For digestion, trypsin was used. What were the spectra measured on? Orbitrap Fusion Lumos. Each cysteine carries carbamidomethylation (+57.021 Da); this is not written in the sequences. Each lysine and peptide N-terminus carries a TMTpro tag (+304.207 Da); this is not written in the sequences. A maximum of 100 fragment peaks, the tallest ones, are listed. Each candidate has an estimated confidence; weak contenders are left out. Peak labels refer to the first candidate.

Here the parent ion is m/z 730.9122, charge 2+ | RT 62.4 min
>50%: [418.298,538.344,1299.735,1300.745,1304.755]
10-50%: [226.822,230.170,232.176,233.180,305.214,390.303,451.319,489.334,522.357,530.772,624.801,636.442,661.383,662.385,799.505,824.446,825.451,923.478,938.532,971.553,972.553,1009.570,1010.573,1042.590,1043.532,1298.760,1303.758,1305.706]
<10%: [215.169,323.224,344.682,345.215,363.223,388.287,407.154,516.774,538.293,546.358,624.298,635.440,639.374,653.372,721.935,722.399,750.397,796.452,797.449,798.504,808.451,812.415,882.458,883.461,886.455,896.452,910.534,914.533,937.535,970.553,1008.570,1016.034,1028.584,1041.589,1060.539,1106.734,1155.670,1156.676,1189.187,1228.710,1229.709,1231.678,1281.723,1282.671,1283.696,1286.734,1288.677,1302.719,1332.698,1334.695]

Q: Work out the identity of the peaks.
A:
ion	m/z
tag ion	305.214
a(1)	390.303
b(1)	418.298
b(7)++	530.772
y(4)	538.344
y(5)	653.372
parent-NH3++	722.399
b(5)	808.451
y(8)	896.452
b(6)	923.478
y(9)	1043.532
b(7)	1060.539

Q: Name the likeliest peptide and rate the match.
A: IFGGEDHIIR
Chance of being right: 95%
Also possible: none
Probably co-isolated: IAGDYIAK (2+, m/z 729.94): y(1) 451.319, b(2) 489.334, y(2) 522.357, b(3) 546.358, y(3) 635.440, b(4) 661.383, y(4) 798.504, b(5) 824.446, b(6) 937.535, y(6) 970.553, b(7) 1008.570, y(7) 1041.589